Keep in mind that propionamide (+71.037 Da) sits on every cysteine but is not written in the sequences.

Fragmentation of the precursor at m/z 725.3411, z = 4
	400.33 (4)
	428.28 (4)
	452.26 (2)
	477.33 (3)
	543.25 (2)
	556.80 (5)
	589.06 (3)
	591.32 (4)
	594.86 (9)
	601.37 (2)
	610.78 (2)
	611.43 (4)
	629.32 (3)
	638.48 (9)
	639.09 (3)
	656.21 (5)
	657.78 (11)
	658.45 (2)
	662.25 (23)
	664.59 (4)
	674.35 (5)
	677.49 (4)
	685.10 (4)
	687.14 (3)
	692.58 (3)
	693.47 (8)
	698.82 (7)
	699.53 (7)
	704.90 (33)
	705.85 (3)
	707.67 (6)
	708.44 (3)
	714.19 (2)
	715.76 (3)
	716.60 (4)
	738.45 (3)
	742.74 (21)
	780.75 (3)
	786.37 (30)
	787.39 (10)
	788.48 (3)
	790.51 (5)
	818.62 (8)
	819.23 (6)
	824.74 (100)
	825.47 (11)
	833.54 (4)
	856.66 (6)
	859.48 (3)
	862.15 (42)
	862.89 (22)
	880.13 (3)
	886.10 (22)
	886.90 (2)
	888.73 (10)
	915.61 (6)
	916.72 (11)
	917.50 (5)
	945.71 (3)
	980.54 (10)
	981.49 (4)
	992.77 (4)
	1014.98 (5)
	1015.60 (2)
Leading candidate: GGEALDMLQAMNTGHDGSLTTIHANSTR
Estimated confidence: very high, 99%
PTMs: none | Molecular formula: C117H192N38O44S2 | Calculated mass: 2897.3396 Da | Error: -1.5 ppm | Share of listed intensity explained: 56% | Backbone bonds with an ion: 10 of 27 | Stretches of unproven order: G1-E3, N12-A24, N25-R28
Marked peaks: 477.33 = y4+ | 594.86 = y17+++ | 638.48 = y18+++ +M | 662.25 = y19+++ +A | 704.90 = y20+++ +Q | 742.74 = y21+++ +L | 786.37 = y22+++ +M | 824.74 = y23+++ +D | 862.15 = y24+++ +L | 886.10 = y25+++ +A | 428.28 = b5+ | 543.25 = b6+ +D | 674.35 = b7+ +M | 825.47 = y16-H2O++

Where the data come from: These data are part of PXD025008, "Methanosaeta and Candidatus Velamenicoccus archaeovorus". Conditions of this sample: run type: fraction series; organism: Methanosaeta and Candidatus Velamenicoccus archaeovorus (enrichment culture); material: cells; medium: methanogenic medium with limonene as carbon source; extract: 10 000 S pellet (10kS cells); fraction: gel slice 04. For digestion, trypsin was used. Note that the data were acquired on LTQ Orbitrap Velos with CID fragmentation. The fragment scans are low resolution (about ±0.5 m/z).